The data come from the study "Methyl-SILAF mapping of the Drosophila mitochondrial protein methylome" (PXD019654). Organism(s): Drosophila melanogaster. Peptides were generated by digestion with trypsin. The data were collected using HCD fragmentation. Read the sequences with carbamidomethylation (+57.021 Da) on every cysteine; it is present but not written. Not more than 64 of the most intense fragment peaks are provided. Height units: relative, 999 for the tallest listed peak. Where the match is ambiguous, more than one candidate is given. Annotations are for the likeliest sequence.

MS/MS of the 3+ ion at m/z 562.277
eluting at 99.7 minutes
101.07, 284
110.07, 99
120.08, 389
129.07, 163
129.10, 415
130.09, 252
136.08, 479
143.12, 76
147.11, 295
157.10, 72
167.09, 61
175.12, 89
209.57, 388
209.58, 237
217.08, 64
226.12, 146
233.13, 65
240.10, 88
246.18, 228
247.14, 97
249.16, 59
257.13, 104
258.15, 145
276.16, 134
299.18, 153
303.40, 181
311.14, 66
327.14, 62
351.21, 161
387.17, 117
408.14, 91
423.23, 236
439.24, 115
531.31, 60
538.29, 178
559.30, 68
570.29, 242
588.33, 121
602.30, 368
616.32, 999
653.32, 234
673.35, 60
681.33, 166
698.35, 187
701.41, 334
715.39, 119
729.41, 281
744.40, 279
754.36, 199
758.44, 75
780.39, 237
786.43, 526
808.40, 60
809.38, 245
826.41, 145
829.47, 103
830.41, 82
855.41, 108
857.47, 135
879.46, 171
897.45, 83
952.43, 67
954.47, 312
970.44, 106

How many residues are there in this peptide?
Its length is 13 residues.

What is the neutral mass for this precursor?
Applying (m/z − 1.00728) × 3 yields 1683.809 Da.

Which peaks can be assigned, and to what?
147.11 = y1; 246.18 = y2; 538.29 = y4; 653.32 = y5; 754.36 = y6; 855.41 = y7; 970.44 = y8; 439.24 = b3; 602.30 = b4; 715.39 = b5; 830.41 = b6; 129.10 = y1-H2O; 130.09 = y1-NH3; 952.43 = y8-H2O; 698.35 = b5-NH3; 408.14 = internal-DYE; 120.08 = imm(F); 136.08 = imm(Y)

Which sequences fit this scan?
KFYYIDTTDYEVK
Conf.: firm, 99%
Lower-ranked matches: none in contention
Further peaks fit a co-eluting peptide: AARPYGIGAQQFFEK (3+), giving 276.16 = y2; 299.18 = b3; 423.23 = y3; 559.30 = b5; 570.29 = y4; 616.32 = b6; 729.41 = b7; 786.43 = b8; 826.41 = y6; 857.47 = b9; 897.45 = y7; 954.47 = y8